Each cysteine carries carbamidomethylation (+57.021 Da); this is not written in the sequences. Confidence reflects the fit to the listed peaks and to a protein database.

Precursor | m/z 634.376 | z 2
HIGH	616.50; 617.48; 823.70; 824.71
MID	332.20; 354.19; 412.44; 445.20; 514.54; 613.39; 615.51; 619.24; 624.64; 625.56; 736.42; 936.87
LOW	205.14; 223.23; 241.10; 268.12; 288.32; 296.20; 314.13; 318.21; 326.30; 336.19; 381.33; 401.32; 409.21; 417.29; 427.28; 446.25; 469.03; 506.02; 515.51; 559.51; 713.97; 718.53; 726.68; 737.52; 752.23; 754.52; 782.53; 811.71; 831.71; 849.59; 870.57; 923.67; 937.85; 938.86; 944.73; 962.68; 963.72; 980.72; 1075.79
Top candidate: [Acetyl]-ECLPLVLIIR, probability 0.75; or other, probability 0.25
Precursor neutral mass: 1266.737 Da
Ions assigned: 288.32 (y2+), 401.32 (y3+), 514.54 (y4+), 613.39 (y5+), 726.68 (y6+), 823.70 (y7+), 412.44 (y7++), 936.87 (y8+), 469.03 (y8++), 332.20 (b2+), 445.20 (b3+), 754.52 (b6+), 314.13 (b2-H2O+), 427.28 (b3-H2O+), 736.42 (b6-H2O+), 849.59 (b7-H2O+), 625.56 (prec-H2O++), 446.25 (b3+ M+1), 515.51 (y4+ M+1), 737.52 (b6-H2O+ M+1), 824.71 (y7+ M+1), 937.85 (y8+ M+1)

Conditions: The analysed material came from Arabidopsis thaliana. enzyme=trypsin. Instrument = LTQ Orbitrap Velos. Fragment tolerance: 0.5 m/z.